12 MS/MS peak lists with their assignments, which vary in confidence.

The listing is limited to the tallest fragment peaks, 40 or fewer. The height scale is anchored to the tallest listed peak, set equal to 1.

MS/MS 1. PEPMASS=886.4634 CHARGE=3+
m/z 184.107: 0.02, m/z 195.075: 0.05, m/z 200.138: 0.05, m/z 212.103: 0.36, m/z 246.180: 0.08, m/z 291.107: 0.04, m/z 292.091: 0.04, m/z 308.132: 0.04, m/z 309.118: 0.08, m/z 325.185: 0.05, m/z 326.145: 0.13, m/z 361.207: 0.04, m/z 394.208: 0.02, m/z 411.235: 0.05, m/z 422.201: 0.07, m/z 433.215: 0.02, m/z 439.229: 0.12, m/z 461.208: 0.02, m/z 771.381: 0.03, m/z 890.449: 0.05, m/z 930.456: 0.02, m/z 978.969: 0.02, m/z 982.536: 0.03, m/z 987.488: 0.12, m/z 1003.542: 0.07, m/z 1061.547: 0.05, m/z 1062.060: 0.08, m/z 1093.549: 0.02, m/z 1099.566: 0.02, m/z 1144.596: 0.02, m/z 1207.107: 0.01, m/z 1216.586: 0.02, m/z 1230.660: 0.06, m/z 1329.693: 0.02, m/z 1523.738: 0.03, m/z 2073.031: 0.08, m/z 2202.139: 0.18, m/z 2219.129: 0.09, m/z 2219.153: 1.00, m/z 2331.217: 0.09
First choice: NPNLPPETVDSLKNILTSNNIDVK and a sodium ion in place of a proton (+21.982 Da), position not fixed by the fragments (0.40)
Fragment assignments:
m/z 184.107: 0.02 a2, m/z 195.075: 0.05 b2-NH3, m/z 200.138: 0.05 unknown, m/z 212.103: 0.36 b2, m/z 246.180: 0.08 y2, m/z 291.107: 0.04 unknown, m/z 292.091: 0.04 unknown, m/z 308.132: 0.04 b3-H2O, m/z 309.118: 0.08 b3-NH3, m/z 325.185: 0.05 int(PNL), m/z 326.145: 0.13 b3, m/z 361.207: 0.04 y3, m/z 394.208: 0.02 unknown, m/z 411.235: 0.05 a4, m/z 422.201: 0.07 b4-NH3, m/z 433.215: 0.02 unknown, m/z 439.229: 0.12 b4, m/z 461.208: 0.02 unknown, m/z 771.381: 0.03 b14 2+, m/z 890.449: 0.05 y8, m/z 930.456: 0.02 unknown, m/z 978.969: 0.02 unknown, m/z 982.536: 0.03 unknown, m/z 987.488: 0.12 unknown, m/z 1003.542: 0.07 y9, m/z 1061.547: 0.05 y19 2+, m/z 1062.060: 0.08 unknown, m/z 1093.549: 0.02 unknown, m/z 1099.566: 0.02 unknown, m/z 1144.596: 0.02 unknown, m/z 1207.107: 0.01 unknown, m/z 1216.586: 0.02 unknown, m/z 1230.660: 0.06 y11, m/z 1329.693: 0.02 unknown, m/z 1523.738: 0.03 b14-H2O, m/z 2073.031: 0.08 unknown, m/z 2202.139: 0.18 y20-NH3, m/z 2219.129: 0.09 unknown, m/z 2219.153: 1.00 y20, m/z 2331.217: 0.09 unknown

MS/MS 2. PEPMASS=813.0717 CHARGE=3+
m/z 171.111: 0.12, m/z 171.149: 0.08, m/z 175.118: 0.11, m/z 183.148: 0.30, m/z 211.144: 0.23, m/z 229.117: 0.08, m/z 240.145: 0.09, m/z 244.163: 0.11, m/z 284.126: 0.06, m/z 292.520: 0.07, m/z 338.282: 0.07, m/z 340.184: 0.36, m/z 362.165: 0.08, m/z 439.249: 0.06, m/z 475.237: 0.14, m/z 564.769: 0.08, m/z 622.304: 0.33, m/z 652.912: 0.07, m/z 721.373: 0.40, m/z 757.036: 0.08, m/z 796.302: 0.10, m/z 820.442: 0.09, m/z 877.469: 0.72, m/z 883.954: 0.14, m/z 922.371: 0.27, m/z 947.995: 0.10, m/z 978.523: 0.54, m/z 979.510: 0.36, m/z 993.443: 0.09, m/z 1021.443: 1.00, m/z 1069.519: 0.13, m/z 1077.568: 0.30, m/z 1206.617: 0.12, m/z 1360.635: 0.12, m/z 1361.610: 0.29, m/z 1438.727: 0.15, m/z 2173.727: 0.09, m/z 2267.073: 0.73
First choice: GIEDEQDLVPLEVTGVVFHYR with a sodium ion in place of a proton (+21.982 Da) (unlocalised) (0.90)
Fragment assignments:
m/z 171.111: 0.12 b2, m/z 171.149: 0.08 unknown, m/z 175.118: 0.11 y1, m/z 183.148: 0.30 int(PL-CO), m/z 211.144: 0.23 int(PL), m/z 229.117: 0.08 int(DL), m/z 240.145: 0.09 unknown, m/z 244.163: 0.11 unknown, m/z 284.126: 0.06 unknown, m/z 292.520: 0.07 unknown, m/z 338.282: 0.07 unknown, m/z 340.184: 0.36 int(PLE), m/z 362.165: 0.08 unknown, m/z 439.249: 0.06 int(VPLE), m/z 475.237: 0.14 y3, m/z 564.769: 0.08 unknown, m/z 622.304: 0.33 y4, m/z 652.912: 0.07 unknown, m/z 721.373: 0.40 y5, m/z 757.036: 0.08 unknown, m/z 796.302: 0.10 unknown, m/z 820.442: 0.09 y6, m/z 877.469: 0.72 y7, m/z 883.954: 0.14 unknown, m/z 922.371: 0.27 b8, m/z 947.995: 0.10 unknown, m/z 978.523: 0.54 y8, m/z 979.510: 0.36 unknown, m/z 993.443: 0.09 a9, m/z 1021.443: 1.00 b9, m/z 1069.519: 0.13 y18 2+, m/z 1077.568: 0.30 y9, m/z 1206.617: 0.12 y10, m/z 1360.635: 0.12 unknown, m/z 1361.610: 0.29 unknown, m/z 1438.727: 0.15 unknown, m/z 2173.727: 0.09 unknown, m/z 2267.073: 0.73 y19

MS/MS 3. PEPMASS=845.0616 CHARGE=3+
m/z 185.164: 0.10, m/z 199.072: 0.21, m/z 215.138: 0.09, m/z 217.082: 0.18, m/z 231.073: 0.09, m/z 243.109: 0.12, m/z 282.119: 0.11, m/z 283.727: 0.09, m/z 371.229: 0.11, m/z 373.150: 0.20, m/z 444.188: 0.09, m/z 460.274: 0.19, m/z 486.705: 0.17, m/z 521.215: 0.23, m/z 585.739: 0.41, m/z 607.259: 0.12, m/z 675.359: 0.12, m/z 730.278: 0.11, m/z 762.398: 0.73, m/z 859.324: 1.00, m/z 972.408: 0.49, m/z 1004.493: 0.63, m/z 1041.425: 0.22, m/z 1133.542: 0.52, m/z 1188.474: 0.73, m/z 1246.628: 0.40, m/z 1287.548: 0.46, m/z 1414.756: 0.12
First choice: H(cam)SGFEDELSEVLENQSSQAELK (0.50); alternatively HSGFE(cam)DELSEVLENQSSQAELK (0.10); alternatively HSGFED(cam)ELSEVLENQSSQAELK (0.05)
The doubt is over which residue is modified.
Fragment assignments for the leading candidate:
m/z 185.164: 0.10 unknown, m/z 199.072: 0.21 int(SE-H2O), m/z 215.138: 0.09 unknown, m/z 217.082: 0.18 int(SE), m/z 231.073: 0.09 unknown, m/z 243.109: 0.12 int(NQ), m/z 282.119: 0.11 b2, m/z 283.727: 0.09 unknown, m/z 371.229: 0.11 y3-H2O, m/z 373.150: 0.20 unknown, m/z 444.188: 0.09 unknown, m/z 460.274: 0.19 y4, m/z 486.705: 0.17 b8 2+, m/z 521.215: 0.23 b9-H2O 2+, m/z 585.739: 0.41 b10-H2O 2+, m/z 607.259: 0.12 unknown, m/z 675.359: 0.12 y6, m/z 730.278: 0.11 b6, m/z 762.398: 0.73 y7, m/z 859.324: 1.00 b7, m/z 972.408: 0.49 b8, m/z 1004.493: 0.63 y9, m/z 1041.425: 0.22 b9-H2O, m/z 1133.542: 0.52 y10, m/z 1188.474: 0.73 b10, m/z 1246.628: 0.40 y11, m/z 1287.548: 0.46 b11, m/z 1414.756: 0.12 unknown

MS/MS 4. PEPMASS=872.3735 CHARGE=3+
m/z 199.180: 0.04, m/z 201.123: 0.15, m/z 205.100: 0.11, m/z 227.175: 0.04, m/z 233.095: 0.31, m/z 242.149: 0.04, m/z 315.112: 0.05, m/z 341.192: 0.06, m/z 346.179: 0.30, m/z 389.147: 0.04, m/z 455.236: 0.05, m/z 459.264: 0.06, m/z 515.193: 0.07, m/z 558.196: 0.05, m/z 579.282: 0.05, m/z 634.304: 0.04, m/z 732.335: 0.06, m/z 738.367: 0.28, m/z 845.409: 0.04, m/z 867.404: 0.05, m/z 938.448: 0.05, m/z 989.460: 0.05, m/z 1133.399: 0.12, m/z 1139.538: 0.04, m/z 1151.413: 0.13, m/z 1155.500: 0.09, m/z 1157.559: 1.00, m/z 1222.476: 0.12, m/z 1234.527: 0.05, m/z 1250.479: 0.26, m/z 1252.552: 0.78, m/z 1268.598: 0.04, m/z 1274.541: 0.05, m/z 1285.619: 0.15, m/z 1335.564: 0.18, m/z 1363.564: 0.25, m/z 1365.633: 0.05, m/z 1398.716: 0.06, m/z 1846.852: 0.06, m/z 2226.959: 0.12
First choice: no reliable match

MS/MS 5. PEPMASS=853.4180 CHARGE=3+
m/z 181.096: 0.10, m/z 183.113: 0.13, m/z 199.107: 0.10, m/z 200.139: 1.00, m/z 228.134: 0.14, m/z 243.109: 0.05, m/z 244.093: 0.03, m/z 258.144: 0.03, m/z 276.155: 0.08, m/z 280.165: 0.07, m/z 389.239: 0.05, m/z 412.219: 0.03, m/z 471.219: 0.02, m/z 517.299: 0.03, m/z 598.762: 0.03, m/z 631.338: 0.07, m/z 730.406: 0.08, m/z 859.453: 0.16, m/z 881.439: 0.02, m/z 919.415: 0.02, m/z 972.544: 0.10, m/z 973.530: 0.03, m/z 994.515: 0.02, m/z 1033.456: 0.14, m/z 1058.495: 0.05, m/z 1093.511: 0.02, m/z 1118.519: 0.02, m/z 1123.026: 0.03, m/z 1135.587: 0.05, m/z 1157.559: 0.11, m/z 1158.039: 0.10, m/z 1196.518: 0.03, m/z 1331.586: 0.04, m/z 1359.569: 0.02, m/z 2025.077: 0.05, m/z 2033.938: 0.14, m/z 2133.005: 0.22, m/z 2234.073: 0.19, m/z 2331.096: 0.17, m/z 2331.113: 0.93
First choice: NIPTVNENLENYYLEVNQLEK and a sodium ion in place of a proton (+21.982 Da), position not fixed by the fragments (0.90)
Fragment assignments:
m/z 181.096: 0.10 int(PT-H2O), m/z 183.113: 0.13 unknown, m/z 199.107: 0.10 int(PT), m/z 200.139: 1.00 a2, m/z 228.134: 0.14 b2, m/z 243.109: 0.05 int(NQ), m/z 244.093: 0.03 int(NE), m/z 258.144: 0.03 y2-H2O, m/z 276.155: 0.08 y2, m/z 280.165: 0.07 unknown, m/z 389.239: 0.05 y3, m/z 412.219: 0.03 int(PTVN), m/z 471.219: 0.02 int(NENL), m/z 517.299: 0.03 y4, m/z 598.762: 0.03 unknown, m/z 631.338: 0.07 y5, m/z 730.406: 0.08 y6, m/z 859.453: 0.16 unknown, m/z 881.439: 0.02 y7, m/z 919.415: 0.02 unknown, m/z 972.544: 0.10 unknown, m/z 973.530: 0.03 unknown, m/z 994.515: 0.02 y8, m/z 1033.456: 0.14 unknown, m/z 1058.495: 0.05 y17-NH3 2+, m/z 1093.511: 0.02 unknown, m/z 1118.519: 0.02 unknown, m/z 1123.026: 0.03 unknown, m/z 1135.587: 0.05 unknown, m/z 1157.559: 0.11 unknown, m/z 1158.039: 0.10 unknown, m/z 1196.518: 0.03 unknown, m/z 1331.586: 0.04 unknown, m/z 1359.569: 0.02 unknown, m/z 2025.077: 0.05 unknown, m/z 2033.938: 0.14 y16, m/z 2133.005: 0.22 y17, m/z 2234.073: 0.19 y18, m/z 2331.096: 0.17 unknown, m/z 2331.113: 0.93 y19

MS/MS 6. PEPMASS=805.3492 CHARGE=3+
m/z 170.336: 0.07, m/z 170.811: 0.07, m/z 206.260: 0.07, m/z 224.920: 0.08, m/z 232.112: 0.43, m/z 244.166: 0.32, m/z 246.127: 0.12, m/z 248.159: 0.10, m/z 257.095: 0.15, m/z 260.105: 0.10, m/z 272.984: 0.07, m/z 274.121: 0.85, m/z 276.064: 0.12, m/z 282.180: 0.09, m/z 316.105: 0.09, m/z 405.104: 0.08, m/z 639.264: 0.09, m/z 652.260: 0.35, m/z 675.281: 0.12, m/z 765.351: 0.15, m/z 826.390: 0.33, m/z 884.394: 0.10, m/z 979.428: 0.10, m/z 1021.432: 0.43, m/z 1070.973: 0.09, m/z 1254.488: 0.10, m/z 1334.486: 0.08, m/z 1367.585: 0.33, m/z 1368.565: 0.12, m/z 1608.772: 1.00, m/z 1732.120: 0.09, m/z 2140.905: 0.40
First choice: IC(cam)VC(cam)DN(deam)GKVLC(cam)DDVIC(cam)DETK (0.90)
Calculated monoisotopic mass: 2413.0270 Da
Explained intensity: 63%
Fragment assignments:
m/z 170.336: 0.07 unknown, m/z 170.811: 0.07 unknown, m/z 206.260: 0.07 unknown, m/z 224.920: 0.08 unknown, m/z 232.112: 0.43 int(C(cam)V-CO), m/z 244.166: 0.32 unknown, m/z 246.127: 0.12 a2, m/z 248.159: 0.10 y2, m/z 257.095: 0.15 unknown, m/z 260.105: 0.10 int(C(cam)V), m/z 272.984: 0.07 unknown, m/z 274.121: 0.85 b2, m/z 276.064: 0.12 int(C(cam)D), m/z 282.180: 0.09 unknown, m/z 316.105: 0.09 unknown, m/z 405.104: 0.08 int(C(cam)DE), m/z 639.264: 0.09 unknown, m/z 652.260: 0.35 y5, m/z 675.281: 0.12 y11-H2O 2+, m/z 765.351: 0.15 y6, m/z 826.390: 0.33 y14 2+, m/z 884.394: 0.10 unknown, m/z 979.428: 0.10 y8, m/z 1021.432: 0.43 y17 2+, m/z 1070.973: 0.09 y18 2+, m/z 1254.488: 0.10 y10, m/z 1334.486: 0.08 unknown, m/z 1367.585: 0.33 y11, m/z 1368.565: 0.12 unknown, m/z 1608.772: 1.00 unknown, m/z 1732.120: 0.09 unknown, m/z 2140.905: 0.40 y18

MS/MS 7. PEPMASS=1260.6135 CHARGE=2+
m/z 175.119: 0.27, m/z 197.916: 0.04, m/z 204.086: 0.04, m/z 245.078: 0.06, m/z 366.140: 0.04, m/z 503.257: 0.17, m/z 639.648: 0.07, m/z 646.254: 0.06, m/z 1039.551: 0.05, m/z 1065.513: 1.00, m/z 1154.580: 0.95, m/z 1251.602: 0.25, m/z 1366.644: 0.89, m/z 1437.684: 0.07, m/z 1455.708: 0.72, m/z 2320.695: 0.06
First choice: EVGTPHGIILDSVDAAFIC(cam)PGSSR with a sodium ion in place of a proton (+21.982 Da); the site is not settled (0.40)
Fragment assignments:
m/z 175.119: 0.27 y1, m/z 197.916: 0.04 unknown, m/z 204.086: 0.04 unknown, m/z 245.078: 0.06 unknown, m/z 366.140: 0.04 unknown, m/z 503.257: 0.17 y5, m/z 639.648: 0.07 unknown, m/z 646.254: 0.06 y6-NH3, m/z 1039.551: 0.05 b10, m/z 1065.513: 1.00 y10, m/z 1154.580: 0.95 b11, m/z 1251.602: 0.25 precursor-H2O 2+, m/z 1366.644: 0.89 y13, m/z 1437.684: 0.07 unknown, m/z 1455.708: 0.72 b14, m/z 2320.695: 0.06 unknown

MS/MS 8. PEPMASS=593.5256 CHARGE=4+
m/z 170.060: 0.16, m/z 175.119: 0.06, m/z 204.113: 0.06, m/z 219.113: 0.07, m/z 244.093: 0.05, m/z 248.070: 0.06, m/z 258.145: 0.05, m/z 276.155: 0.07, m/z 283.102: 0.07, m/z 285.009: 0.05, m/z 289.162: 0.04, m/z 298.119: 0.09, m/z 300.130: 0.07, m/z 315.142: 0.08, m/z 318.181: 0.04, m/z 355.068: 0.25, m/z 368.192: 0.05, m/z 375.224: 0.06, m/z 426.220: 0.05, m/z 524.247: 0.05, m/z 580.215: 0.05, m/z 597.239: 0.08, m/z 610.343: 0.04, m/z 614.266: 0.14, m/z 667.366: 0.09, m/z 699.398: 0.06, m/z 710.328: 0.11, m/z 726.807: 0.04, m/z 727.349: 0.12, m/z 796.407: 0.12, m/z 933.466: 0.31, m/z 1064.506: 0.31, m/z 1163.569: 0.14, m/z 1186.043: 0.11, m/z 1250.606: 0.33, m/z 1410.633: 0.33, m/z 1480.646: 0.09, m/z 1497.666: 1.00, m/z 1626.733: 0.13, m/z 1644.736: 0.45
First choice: WQQGNIFSC(cam)SVMHE(cam)ALHNR (0.60); alternatively WQQGNIFSC(cam)SVMH(cam)EALHNR (0.05)
The doubt is over which residue is modified.
Fragment assignments for the leading candidate:
m/z 170.060: 0.16 unknown, m/z 175.119: 0.06 y1, m/z 204.113: 0.06 unknown, m/z 219.113: 0.07 unknown, m/z 244.093: 0.05 unknown, m/z 248.070: 0.06 int(SC(cam)), m/z 258.145: 0.05 unknown, m/z 276.155: 0.07 unknown, m/z 283.102: 0.07 unknown, m/z 285.009: 0.05 unknown, m/z 289.162: 0.04 y2, m/z 298.119: 0.09 b2-NH3, m/z 300.130: 0.07 int(QGN), m/z 315.142: 0.08 b2, m/z 318.181: 0.04 unknown, m/z 355.068: 0.25 unknown, m/z 368.192: 0.05 unknown, m/z 375.224: 0.06 unknown, m/z 426.220: 0.05 y3, m/z 524.247: 0.05 y8-NH3 2+, m/z 580.215: 0.05 unknown, m/z 597.239: 0.08 b5-NH3, m/z 610.343: 0.04 y5, m/z 614.266: 0.14 b5, m/z 667.366: 0.09 unknown, m/z 699.398: 0.06 unknown, m/z 710.328: 0.11 b6-NH3, m/z 726.807: 0.04 unknown, m/z 727.349: 0.12 b6, m/z 796.407: 0.12 y6, m/z 933.466: 0.31 y7, m/z 1064.506: 0.31 y8, m/z 1163.569: 0.14 y9, m/z 1186.043: 0.11 precursor 2+, m/z 1250.606: 0.33 y10, m/z 1410.633: 0.33 y11, m/z 1480.646: 0.09 y12-NH3, m/z 1497.666: 1.00 y12, m/z 1626.733: 0.13 y13-H2O, m/z 1644.736: 0.45 y13

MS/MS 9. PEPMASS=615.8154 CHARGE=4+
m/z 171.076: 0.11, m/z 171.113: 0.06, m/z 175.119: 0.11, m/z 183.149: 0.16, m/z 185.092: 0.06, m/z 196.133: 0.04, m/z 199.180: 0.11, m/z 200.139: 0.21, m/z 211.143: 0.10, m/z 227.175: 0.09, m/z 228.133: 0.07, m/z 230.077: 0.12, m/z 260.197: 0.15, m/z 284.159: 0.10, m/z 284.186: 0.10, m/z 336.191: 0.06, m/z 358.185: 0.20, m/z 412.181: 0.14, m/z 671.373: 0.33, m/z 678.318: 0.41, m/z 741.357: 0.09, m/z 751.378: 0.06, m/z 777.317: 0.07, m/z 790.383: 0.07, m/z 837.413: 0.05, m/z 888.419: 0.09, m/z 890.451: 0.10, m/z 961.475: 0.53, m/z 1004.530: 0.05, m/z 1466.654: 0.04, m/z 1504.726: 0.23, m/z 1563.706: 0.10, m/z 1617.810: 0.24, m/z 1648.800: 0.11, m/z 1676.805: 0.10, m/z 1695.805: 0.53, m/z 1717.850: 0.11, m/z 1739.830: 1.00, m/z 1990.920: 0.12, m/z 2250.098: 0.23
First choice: no peptide assigned

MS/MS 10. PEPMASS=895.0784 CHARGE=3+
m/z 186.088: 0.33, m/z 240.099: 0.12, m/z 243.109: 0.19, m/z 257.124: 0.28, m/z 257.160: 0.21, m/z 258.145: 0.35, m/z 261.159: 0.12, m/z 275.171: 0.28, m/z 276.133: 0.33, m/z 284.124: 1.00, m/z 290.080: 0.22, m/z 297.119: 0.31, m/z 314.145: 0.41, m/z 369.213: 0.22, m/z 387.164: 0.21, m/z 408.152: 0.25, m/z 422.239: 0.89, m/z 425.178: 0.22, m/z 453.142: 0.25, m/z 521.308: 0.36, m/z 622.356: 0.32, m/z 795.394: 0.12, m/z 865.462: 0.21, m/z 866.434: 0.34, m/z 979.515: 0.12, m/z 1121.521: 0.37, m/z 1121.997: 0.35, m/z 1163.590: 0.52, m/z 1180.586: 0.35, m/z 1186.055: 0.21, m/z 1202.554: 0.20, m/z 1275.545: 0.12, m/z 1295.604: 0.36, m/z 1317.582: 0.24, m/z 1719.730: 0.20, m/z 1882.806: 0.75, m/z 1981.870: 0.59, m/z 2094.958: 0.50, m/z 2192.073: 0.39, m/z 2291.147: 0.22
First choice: ANQQFLVYC(cam)EIDGSGNGWTVFQK and a sodium ion in place of a proton (+21.982 Da), position not fixed by the fragments (0.90)
Fragment assignments:
m/z 186.088: 0.33 b2, m/z 240.099: 0.12 unknown, m/z 243.109: 0.19 int(NQ), m/z 257.124: 0.28 int(QQ), m/z 257.160: 0.21 y2-H2O, m/z 258.145: 0.35 y2-NH3, m/z 261.159: 0.12 y4 2+, m/z 275.171: 0.28 y2, m/z 276.133: 0.33 int(QF), m/z 284.124: 1.00 unknown, m/z 290.080: 0.22 int(C(cam)E), m/z 297.119: 0.31 b3-NH3, m/z 314.145: 0.41 b3, m/z 369.213: 0.22 unknown, m/z 387.164: 0.21 unknown, m/z 408.152: 0.25 unknown, m/z 422.239: 0.89 y3, m/z 425.178: 0.22 b4-NH3, m/z 453.142: 0.25 int(YC(cam)E), m/z 521.308: 0.36 y4, m/z 622.356: 0.32 y5, m/z 795.394: 0.12 unknown, m/z 865.462: 0.21 y7, m/z 866.434: 0.34 unknown, m/z 979.515: 0.12 unknown, m/z 1121.521: 0.37 y19 2+, m/z 1121.997: 0.35 unknown, m/z 1163.590: 0.52 unknown, m/z 1180.586: 0.35 y11, m/z 1186.055: 0.21 unknown, m/z 1202.554: 0.20 unknown, m/z 1275.545: 0.12 unknown, m/z 1295.604: 0.36 unknown, m/z 1317.582: 0.24 y12, m/z 1719.730: 0.20 y15, m/z 1882.806: 0.75 y16, m/z 1981.870: 0.59 y17, m/z 2094.958: 0.50 y18, m/z 2192.073: 0.39 unknown, m/z 2291.147: 0.22 unknown

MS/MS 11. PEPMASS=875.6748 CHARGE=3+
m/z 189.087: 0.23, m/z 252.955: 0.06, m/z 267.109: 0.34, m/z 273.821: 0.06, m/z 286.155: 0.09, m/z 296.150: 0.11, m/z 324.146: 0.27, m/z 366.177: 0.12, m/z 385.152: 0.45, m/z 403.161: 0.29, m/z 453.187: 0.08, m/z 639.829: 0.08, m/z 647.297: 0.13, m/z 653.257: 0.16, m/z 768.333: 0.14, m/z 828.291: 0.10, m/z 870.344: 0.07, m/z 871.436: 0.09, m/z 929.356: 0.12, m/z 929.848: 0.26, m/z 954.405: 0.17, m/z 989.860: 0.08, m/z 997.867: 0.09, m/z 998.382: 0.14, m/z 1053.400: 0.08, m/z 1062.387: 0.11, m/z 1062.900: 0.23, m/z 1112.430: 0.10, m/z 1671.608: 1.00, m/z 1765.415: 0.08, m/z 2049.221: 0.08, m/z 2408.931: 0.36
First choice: DTWVEHWPEEDEC(cam)QDEENQK plus a sodium ion in place of a proton (+21.982 Da), site not determined (0.40)
Fragment assignments:
m/z 189.087: 0.23 a2, m/z 252.955: 0.06 unknown, m/z 267.109: 0.34 int(EH), m/z 273.821: 0.06 unknown, m/z 286.155: 0.09 int(WV), m/z 296.150: 0.11 int(HW-CO), m/z 324.146: 0.27 int(HW), m/z 366.177: 0.12 int(VEH), m/z 385.152: 0.45 b3-H2O, m/z 403.161: 0.29 b3, m/z 453.187: 0.08 int(EHW), m/z 639.829: 0.08 unknown, m/z 647.297: 0.13 y5, m/z 653.257: 0.16 unknown, m/z 768.333: 0.14 b6, m/z 828.291: 0.10 unknown, m/z 870.344: 0.07 unknown, m/z 871.436: 0.09 unknown, m/z 929.356: 0.12 y14 2+, m/z 929.848: 0.26 unknown, m/z 954.405: 0.17 b7, m/z 989.860: 0.08 b15 2+, m/z 997.867: 0.09 y15 2+, m/z 998.382: 0.14 unknown, m/z 1053.400: 0.08 y16-H2O 2+, m/z 1062.387: 0.11 y16 2+, m/z 1062.900: 0.23 unknown, m/z 1112.430: 0.10 unknown, m/z 1671.608: 1.00 y13, m/z 1765.415: 0.08 unknown, m/z 2049.221: 0.08 unknown, m/z 2408.931: 0.36 y18

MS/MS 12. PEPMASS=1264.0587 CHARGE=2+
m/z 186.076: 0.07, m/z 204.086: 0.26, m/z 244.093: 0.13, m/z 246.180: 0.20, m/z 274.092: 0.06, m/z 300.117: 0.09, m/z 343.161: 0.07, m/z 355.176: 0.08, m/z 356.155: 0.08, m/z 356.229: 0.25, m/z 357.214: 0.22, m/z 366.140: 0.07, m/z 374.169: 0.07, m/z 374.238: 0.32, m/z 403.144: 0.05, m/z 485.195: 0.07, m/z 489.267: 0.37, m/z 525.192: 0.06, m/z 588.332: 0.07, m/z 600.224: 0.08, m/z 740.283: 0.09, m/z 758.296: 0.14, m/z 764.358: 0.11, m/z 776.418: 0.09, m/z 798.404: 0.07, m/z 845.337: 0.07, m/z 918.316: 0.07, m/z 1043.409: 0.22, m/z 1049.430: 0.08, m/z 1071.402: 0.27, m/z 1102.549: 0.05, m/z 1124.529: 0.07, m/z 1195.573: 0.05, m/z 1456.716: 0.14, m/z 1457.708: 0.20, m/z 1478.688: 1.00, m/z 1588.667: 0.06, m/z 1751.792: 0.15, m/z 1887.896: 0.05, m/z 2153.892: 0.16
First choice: SGAGTEDSAC(cam)IPWAYYSTVDQVK plus a sodium ion in place of a proton (+21.982 Da), site not determined (0.40)
Fragment assignments:
m/z 186.076: 0.07 unknown, m/z 204.086: 0.26 unknown, m/z 244.093: 0.13 unknown, m/z 246.180: 0.20 y2, m/z 274.092: 0.06 unknown, m/z 300.117: 0.09 unknown, m/z 343.161: 0.07 int(VDQ), m/z 355.176: 0.08 int(PWA), m/z 356.155: 0.08 b5-H2O, m/z 356.229: 0.25 y3-H2O, m/z 357.214: 0.22 y3-NH3, m/z 366.140: 0.07 unknown, m/z 374.169: 0.07 b5, m/z 374.238: 0.32 y3, m/z 403.144: 0.05 unknown, m/z 485.195: 0.07 unknown, m/z 489.267: 0.37 y4, m/z 525.192: 0.06 b6, m/z 588.332: 0.07 y5, m/z 600.224: 0.08 unknown, m/z 740.283: 0.09 unknown, m/z 758.296: 0.14 unknown, m/z 764.358: 0.11 unknown, m/z 776.418: 0.09 y7, m/z 798.404: 0.07 unknown, m/z 845.337: 0.07 unknown, m/z 918.316: 0.07 unknown, m/z 1043.409: 0.22 a11, m/z 1049.430: 0.08 unknown, m/z 1071.402: 0.27 b11, m/z 1102.549: 0.05 y9, m/z 1124.529: 0.07 unknown, m/z 1195.573: 0.05 unknown, m/z 1456.716: 0.14 y12, m/z 1457.708: 0.20 y12 isotope, m/z 1478.688: 1.00 unknown, m/z 1588.667: 0.06 unknown, m/z 1751.792: 0.15 unknown, m/z 1887.896: 0.05 y16, m/z 2153.892: 0.16 b20

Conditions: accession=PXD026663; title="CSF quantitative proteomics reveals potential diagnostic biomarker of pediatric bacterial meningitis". The sample was taken from Homo sapiens. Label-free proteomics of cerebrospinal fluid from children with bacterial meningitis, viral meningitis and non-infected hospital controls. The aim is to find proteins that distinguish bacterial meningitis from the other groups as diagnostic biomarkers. Enzyme used for proteolysis: trypsin. Instrument of acquisition: Q Exactive. These are deconvoluted peaks, so an ion of higher charge, the precursor included, can appear at its 1+ m/z.